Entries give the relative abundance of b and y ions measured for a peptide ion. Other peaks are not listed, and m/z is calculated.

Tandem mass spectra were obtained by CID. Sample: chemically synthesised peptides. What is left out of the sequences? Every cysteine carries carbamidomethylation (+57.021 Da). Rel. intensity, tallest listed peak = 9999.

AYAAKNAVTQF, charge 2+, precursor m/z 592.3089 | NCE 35
mz:235.108 ab:1000 = b2
mz:294.145 ab:1200 = y2
mz:306.145 ab:900 = b3
mz:377.182 ab:800 = b4
mz:395.193 ab:5898 = y3
mz:445.740 ab:700 = b9^2
mz:475.259 ab:800 = y9^2
mz:494.261 ab:1000 = y4
mz:505.277 ab:500 = b5
mz:509.769 ab:4399 = b10^2
mz:556.790 ab:300 = y10^2
mz:565.298 ab:300 = y5
mz:619.320 ab:200 = b6
mz:679.341 ab:700 = y6
mz:690.357 ab:1600 = b7
mz:789.425 ab:9999 = b8
mz:807.436 ab:800 = y7
mz:878.473 ab:1000 = y8
mz:890.473 ab:2600 = b9
mz:949.510 ab:1600 = y9
mz:1018.532 ab:700 = b10

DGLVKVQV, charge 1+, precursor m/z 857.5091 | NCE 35
mz:286.140 ab:1400 = b3
mz:385.208 ab:2199 = b4
mz:473.308 ab:1800 = y4
mz:513.303 ab:1300 = b5
mz:572.377 ab:700 = y5
mz:612.372 ab:9999 = b6
mz:685.461 ab:100 = y6
mz:740.430 ab:3899 = b7
mz:742.482 ab:3300 = y7

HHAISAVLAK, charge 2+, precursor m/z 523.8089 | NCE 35
mz:218.150 ab:448 = y2
mz:275.125 ab:3283 = b2
mz:331.234 ab:448 = y3
mz:346.162 ab:448 = b3
mz:358.696 ab:448 = b7^2
mz:415.238 ab:597 = b8^2
mz:430.302 ab:448 = y4
mz:450.756 ab:298 = b9^2
mz:455.279 ab:9999 = y9^2
mz:459.246 ab:597 = b4
mz:501.340 ab:2837 = y5
mz:588.372 ab:597 = y6
mz:617.315 ab:298 = b6
mz:701.456 ab:1642 = y7
mz:716.384 ab:746 = b7
mz:772.493 ab:6865 = y8
mz:829.468 ab:1045 = b8
mz:900.505 ab:1045 = b9
mz:909.552 ab:597 = y9

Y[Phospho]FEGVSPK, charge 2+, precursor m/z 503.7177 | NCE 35
mz:147.113 ab:300 = y1
mz:215.637 ab:1500 = y4^2
mz:244.166 ab:1200 = y2
mz:331.198 ab:9999 = y3
mz:391.105 ab:6201 = b2
mz:430.266 ab:600 = y4
mz:487.287 ab:6699 = y5
mz:520.148 ab:600 = b3
mz:577.169 ab:700 = b4
mz:616.330 ab:6401 = y6
mz:676.238 ab:7402 = b5
mz:763.270 ab:1400 = b6
mz:860.323 ab:700 = b7

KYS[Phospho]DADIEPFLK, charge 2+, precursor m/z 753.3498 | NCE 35
mz:260.197 ab:1400 = y2
mz:292.166 ab:1400 = b2
mz:380.631 ab:400 = b6^2
mz:407.265 ab:800 = y3
mz:431.239 ab:200 = y7^2
mz:437.173 ab:400 = b7^2
mz:459.164 ab:800 = b3
mz:466.758 ab:400 = y8^2
mz:501.694 ab:200 = b8^2
mz:504.318 ab:9999 = y4
mz:524.271 ab:400 = y9^2
mz:550.221 ab:900 = b9^2
mz:574.191 ab:1899 = b4
mz:607.771 ab:700 = y10^2
mz:623.755 ab:1400 = b10^2
mz:633.361 ab:4099 = y5
mz:645.228 ab:900 = b5
mz:680.297 ab:1400 = b11^2
mz:689.302 ab:1700 = y11^2
mz:746.445 ab:2700 = y6
mz:760.255 ab:200 = b6
mz:861.472 ab:800 = y7
mz:873.339 ab:1000 = b7
mz:932.509 ab:2400 = y8
mz:1002.382 ab:3601 = b8
mz:1047.536 ab:2800 = y9
mz:1214.534 ab:1300 = y10
mz:1246.503 ab:600 = b10
mz:1359.587 ab:1200 = b11
mz:1377.597 ab:400 = y11

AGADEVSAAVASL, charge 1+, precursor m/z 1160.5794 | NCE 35
mz:444.173 ab:200 = b5
mz:531.314 ab:200 = y6
mz:543.241 ab:700 = b6
mz:618.346 ab:400 = y7
mz:630.273 ab:500 = b7
mz:701.310 ab:1899 = b8
mz:717.414 ab:200 = y8
mz:772.347 ab:4499 = b9
mz:846.457 ab:100 = y9
mz:871.416 ab:9999 = b10
mz:942.453 ab:8998 = b11
mz:1029.485 ab:5698 = b12

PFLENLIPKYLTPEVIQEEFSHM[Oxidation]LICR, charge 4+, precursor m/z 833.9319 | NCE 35
mz:245.128 ab:200 = b2
mz:335.150 ab:200 = y2
mz:358.213 ab:400 = b3
mz:423.210 ab:200 = y6^2
mz:448.234 ab:200 = y3
mz:466.726 ab:200 = y7^2
mz:487.255 ab:900 = b4
mz:540.260 ab:200 = y8^2
mz:561.318 ab:300 = y4
mz:601.298 ab:400 = b5
mz:602.955 ab:2099 = y14^3
mz:604.781 ab:900 = y9^2
mz:608.342 ab:300 = b10^2
mz:635.306 ab:1800 = y15^3
mz:664.884 ab:200 = b11^2
mz:669.302 ab:1000 = y10^2
mz:706.683 ab:200 = y17^3
mz:708.353 ab:300 = y5
mz:714.382 ab:1899 = b6
mz:715.408 ab:900 = b12^2
mz:733.332 ab:300 = y11^2
mz:761.038 ab:100 = y18^3
mz:763.935 ab:200 = b13^2
mz:789.874 ab:700 = y12^2
mz:803.736 ab:500 = y19^3
mz:827.466 ab:200 = b7
mz:839.408 ab:300 = y13^2
mz:845.412 ab:300 = y6
mz:877.990 ab:200 = b15^2
mz:903.929 ab:400 = y14^2
mz:911.477 ab:500 = y22^3
mz:924.803 ab:200 = b23^3
mz:932.444 ab:400 = y7
mz:934.532 ab:200 = b16^2
mz:949.491 ab:1800 = y23^3
mz:952.456 ab:8100 = y15^2
mz:992.505 ab:2700 = y24^3
mz:998.561 ab:200 = b17^2
mz:1000.193 ab:100 = b25^3
mz:1002.979 ab:2900 = y16^2
mz:1030.200 ab:9999 = y25^3
mz:1052.614 ab:500 = b9
mz:1053.536 ab:300 = b26^3
mz:1059.522 ab:900 = y17^2
mz:1063.083 ab:100 = b18^2
mz:1079.512 ab:3701 = y8
mz:1141.053 ab:2300 = y18^2
mz:1205.101 ab:300 = y19^2
mz:1208.555 ab:100 = y9
mz:1244.654 ab:300 = b21^2
mz:1253.627 ab:2900 = y20^2
mz:1328.761 ab:100 = b11
mz:1337.598 ab:100 = y10
mz:1429.809 ab:400 = b12

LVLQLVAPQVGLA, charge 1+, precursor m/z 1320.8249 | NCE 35
mz:454.302 ab:100 = b4
mz:567.386 ab:300 = b5
mz:584.340 ab:8900 = y6
mz:655.377 ab:3100 = y7
mz:666.455 ab:700 = b6
mz:737.492 ab:3501 = b7
mz:754.446 ab:500 = y8
mz:834.545 ab:300 = b8
mz:867.530 ab:400 = y9
mz:962.603 ab:2099 = b9
mz:995.588 ab:400 = y10
mz:1061.672 ab:9999 = b10
mz:1108.672 ab:700 = y11
mz:1118.693 ab:2500 = b11
mz:1231.777 ab:9101 = b12